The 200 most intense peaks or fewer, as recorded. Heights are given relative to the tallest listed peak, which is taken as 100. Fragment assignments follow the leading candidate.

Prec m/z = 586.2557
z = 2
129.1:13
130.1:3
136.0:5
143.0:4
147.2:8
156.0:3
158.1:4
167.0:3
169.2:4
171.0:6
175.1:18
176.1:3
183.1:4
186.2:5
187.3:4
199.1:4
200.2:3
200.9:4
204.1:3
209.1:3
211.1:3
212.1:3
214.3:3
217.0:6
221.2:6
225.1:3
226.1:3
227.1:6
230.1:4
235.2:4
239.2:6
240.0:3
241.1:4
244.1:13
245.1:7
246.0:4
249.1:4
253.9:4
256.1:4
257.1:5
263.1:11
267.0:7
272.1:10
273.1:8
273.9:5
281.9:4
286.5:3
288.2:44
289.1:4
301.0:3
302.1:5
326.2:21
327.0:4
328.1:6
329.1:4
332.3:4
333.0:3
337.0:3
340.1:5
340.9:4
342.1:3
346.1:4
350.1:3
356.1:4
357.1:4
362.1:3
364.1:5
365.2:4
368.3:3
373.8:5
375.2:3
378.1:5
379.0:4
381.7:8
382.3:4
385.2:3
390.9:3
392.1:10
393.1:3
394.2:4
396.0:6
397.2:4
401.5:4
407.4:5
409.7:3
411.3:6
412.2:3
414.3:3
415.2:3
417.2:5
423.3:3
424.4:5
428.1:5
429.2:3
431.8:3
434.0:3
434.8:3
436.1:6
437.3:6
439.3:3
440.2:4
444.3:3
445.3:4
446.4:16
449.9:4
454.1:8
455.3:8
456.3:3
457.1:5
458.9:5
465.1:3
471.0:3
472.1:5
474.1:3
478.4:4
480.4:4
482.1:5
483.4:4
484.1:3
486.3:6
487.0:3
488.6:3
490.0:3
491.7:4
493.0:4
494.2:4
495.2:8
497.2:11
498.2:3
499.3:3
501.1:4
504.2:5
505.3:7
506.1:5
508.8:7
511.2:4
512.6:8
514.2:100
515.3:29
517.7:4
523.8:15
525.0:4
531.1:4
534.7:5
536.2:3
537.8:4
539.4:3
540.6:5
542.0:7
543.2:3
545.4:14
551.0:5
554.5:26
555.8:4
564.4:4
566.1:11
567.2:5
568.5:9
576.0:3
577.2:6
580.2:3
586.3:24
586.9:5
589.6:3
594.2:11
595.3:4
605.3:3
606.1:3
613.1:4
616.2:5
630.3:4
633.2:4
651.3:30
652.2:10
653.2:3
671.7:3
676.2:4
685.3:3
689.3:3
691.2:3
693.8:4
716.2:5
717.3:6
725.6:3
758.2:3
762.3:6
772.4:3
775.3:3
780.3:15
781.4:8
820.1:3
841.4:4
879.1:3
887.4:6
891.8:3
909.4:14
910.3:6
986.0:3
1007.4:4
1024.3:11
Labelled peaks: 175.1: y1 +R, 288.2: y2 +L, 514.2: y4 +PE, 651.3: y5 +H, 326.2: y5²⁺, 780.3: y6 +E, 909.4: y7 +E, 1024.3: y8 +D, 263.1: b2 +M(ox)D, 392.1: b3 +E, 497.2: y4-NH3, 446.4: y7-H2O²⁺, 393.1: b3 13C, 498.2: y4-NH3 13C, 515.3: y4 13C, 652.2: y5 13C, 781.4: y6 13C, 910.3: y7 13C
Suggested sequence: M(ox)DEEHPELR (near certain, 99%)
Formula: C47H74N14O19S
Theoretical neutral mass: 1170.4975 Da
Precursor error: -0.6 ppm
Intensity explained: 29%
Bond coverage: 7 of 8
Protein: Secernin-1 (Scrn1, Q6AY84)
Species: Rattus norvegicus
Neutral mass: 1170.497 Da
Order taken from the database: P6-E7

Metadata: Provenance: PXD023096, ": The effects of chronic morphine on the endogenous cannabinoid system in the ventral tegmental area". This sample is of Rattus norvegicus origin. Sample details: strain: Sprague Dawley; material: ventral tegmental area tissue; extract: RIPA lysate, SDS-PAGE in-gel trypsin digest. Data acquired on Orbitrap Fusion Lumos. Fragment m/z values are accurate only to about 0.5.